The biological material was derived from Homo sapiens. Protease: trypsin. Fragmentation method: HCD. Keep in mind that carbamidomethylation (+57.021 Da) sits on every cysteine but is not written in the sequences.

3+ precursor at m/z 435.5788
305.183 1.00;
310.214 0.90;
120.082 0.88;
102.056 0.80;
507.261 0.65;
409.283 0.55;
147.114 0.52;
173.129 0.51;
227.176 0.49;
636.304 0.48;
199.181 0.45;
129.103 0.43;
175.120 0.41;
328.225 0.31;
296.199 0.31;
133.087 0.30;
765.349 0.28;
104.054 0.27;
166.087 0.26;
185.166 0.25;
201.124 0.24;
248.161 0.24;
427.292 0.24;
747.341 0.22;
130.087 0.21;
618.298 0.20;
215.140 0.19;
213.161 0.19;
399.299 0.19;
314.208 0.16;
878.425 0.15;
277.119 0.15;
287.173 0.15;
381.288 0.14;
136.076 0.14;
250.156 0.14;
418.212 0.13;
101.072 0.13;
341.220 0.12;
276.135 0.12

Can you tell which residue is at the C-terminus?
K (lysine).

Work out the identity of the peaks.
147.11 y1, 248.16 y2, 305.18 y3, 507.26 y5, 636.30 y6, 765.35 y7, 878.43 y8, 227.18 b2, 328.23 b3, 427.29 b4, 129.10 y1-H2O, 130.09 y1-NH3, 287.17 y3-H2O, 418.21 y4-H2O, 618.30 y6-H2O, 747.34 y7-H2O, 310.21 b3-H2O, 409.28 b4-H2O, 199.18 a2, 399.30 a4, 173.13 internal-TV-CO, 185.17 internal-VL-CO, 201.12 internal-TV, 213.16 internal-VL, 215.14 internal-LT, 296.20 internal-LTV-H2O, 314.21 internal-LTV, 102.06 immonium E, 104.05 immonium M

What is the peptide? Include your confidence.
1. ILTVLEEAMGTK 99%

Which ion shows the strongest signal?
m/z 305.183 is assigned as y3, that is, the last 3 residues (GTK), charge 1+.

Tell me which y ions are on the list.
y1, y2, y3, y5, y6, y7 and y8.

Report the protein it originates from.
Ethanolamine-phosphate phospho-lyase (ETNPPL, Q8TBG4), residues 432 to 443.

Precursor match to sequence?
The error is +6.8 ppm, given a calculated m/z of 435.5759.